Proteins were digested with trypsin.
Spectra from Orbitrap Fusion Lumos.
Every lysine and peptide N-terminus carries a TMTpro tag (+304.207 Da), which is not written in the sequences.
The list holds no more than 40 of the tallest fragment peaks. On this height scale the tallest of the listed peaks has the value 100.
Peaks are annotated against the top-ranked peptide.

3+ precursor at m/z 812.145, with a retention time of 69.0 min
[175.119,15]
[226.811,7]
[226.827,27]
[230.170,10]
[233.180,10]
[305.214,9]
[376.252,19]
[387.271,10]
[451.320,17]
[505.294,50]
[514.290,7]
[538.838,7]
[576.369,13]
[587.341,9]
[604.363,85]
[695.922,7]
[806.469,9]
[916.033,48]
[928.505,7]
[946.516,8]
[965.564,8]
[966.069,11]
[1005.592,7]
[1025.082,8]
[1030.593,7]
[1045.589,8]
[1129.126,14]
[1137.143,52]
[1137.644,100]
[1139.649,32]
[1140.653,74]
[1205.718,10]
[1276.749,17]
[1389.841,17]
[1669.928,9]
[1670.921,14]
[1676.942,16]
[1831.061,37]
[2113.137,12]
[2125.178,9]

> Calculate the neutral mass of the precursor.
Computed: 2433.413 Da. Method: (m/z − 1.00728) × 3.

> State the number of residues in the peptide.
17 residues in total.

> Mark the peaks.
175.119 = y1, 305.214 = tag ion, 376.252 = b1, 387.271 = y3, 505.294 = b2, 538.838 = y6^2, 576.369 = a3, 604.363 = b3, 806.469 = prec-NH3^3, 916.033 = y14^2, 928.505 = b7-H2O, 946.516 = b7, 965.564 = y15^2, 966.069 = y15^2 iso1, 1045.589 = b8, 1140.653 = b9-H2O, 1205.718 = y7, 1276.749 = y8, 1389.841 = y9, 1831.061 = y14

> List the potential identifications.
AEVPSGTVLAEKQELVR
Certainty: 0.99

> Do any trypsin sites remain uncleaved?
Cleavage did not occur after K12; the total is 1.

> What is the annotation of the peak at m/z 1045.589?
That peak, m/z 1045.589, is b8: the first 8 residues (AEVPSGTV), charge 1+.

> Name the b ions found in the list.
b1, b2, b3, b7 and b8.